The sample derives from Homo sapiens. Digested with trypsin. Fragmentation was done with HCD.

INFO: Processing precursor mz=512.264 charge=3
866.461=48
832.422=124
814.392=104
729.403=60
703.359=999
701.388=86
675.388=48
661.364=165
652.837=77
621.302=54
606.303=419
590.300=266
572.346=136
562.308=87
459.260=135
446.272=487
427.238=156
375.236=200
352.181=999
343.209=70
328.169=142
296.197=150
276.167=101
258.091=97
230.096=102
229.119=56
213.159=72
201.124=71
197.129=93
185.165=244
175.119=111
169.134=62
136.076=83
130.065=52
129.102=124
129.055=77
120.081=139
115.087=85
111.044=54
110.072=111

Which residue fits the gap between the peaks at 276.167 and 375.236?
Spacing 99.069 -> valine (V), residue mass 99.068.

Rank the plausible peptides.
MPVVYLEPC[Carbamidomethyl]AVTR (prob. 99%)

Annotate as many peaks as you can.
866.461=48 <?>
832.422=124 <b7>
814.392=104 <y7-H2O>
729.403=60 <?>
703.359=999 <y6>
701.388=86 <int. PVVYLE>
675.388=48 <?>
661.364=165 <?>
652.837=77 <?>
621.302=54 <?>
606.303=419 <y5>
590.300=266 <b5>
572.346=136 <int. PVVYL>
562.308=87 <a5>
459.260=135 <int. PVVY>
446.272=487 <y4>
427.238=156 <b4>
375.236=200 <y3>
352.181=999 <y6²⁺>
343.209=70 <?>
328.169=142 <b3>
296.197=150 <int. PVV>
276.167=101 <y2>
258.091=97 <int. PC[Carbamidomethyl]>
230.096=102 <int. PC[Carbamidomethyl]-CO>
229.119=56 <?>
213.159=72 <?>
201.124=71 <int. VT>
197.129=93 <int. PV>
185.165=244 <?>
175.119=111 <y1>
169.134=62 <int. PV-CO>
136.076=83 <imm(Y)>
130.065=52 <?>
129.102=124 <?>
129.055=77 <?>
120.081=139 <?>
115.087=85 <?>
111.044=54 <?>
110.072=111 <?>

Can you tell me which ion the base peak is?
m/z 352.181 is identified as y6²⁺, representing the last 6 residues (PCAVTR), charge 2+.